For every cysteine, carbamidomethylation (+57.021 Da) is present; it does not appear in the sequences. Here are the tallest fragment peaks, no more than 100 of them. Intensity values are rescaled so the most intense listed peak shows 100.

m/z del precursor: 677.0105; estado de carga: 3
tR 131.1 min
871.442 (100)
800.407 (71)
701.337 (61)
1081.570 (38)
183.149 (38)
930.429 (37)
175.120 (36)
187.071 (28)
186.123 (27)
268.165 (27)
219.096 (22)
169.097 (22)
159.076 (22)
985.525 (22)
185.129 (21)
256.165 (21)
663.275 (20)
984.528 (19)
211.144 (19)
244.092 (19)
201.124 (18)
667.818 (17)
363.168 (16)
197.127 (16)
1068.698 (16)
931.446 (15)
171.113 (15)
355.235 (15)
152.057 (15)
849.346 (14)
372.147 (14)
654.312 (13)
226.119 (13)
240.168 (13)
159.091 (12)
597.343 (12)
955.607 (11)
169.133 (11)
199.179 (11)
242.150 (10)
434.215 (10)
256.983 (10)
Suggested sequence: GEGFLGATGASPIAVD[Dehydrated]GLCVR [40%]
What each peak is: 159.076 -> a2 | 171.113 -> LG internal | 175.120 -> y1 | 183.149 -> PI-CO internal | 185.129 -> IA internal | 187.071 -> b2 | 211.144 -> PI internal | 242.150 -> LGA internal | 244.092 -> b3 | 434.215 -> y3 | 701.337 -> y6 | 800.407 -> y7 | 871.442 -> y8 | 930.429 -> b11-H2O | 984.528 -> y9 | 985.525 -> y9 13C | 1081.570 -> y10

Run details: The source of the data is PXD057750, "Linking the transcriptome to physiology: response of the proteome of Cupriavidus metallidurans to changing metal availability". The sample is from Cupriavidus metallidurans CH34. Conditions of this sample: medium: Tris-buffered mineral salt medium with sodium gluconate. The peptides result from digestion with trypsin. These are HCD spectra acquired on Orbitrap Exploris 480.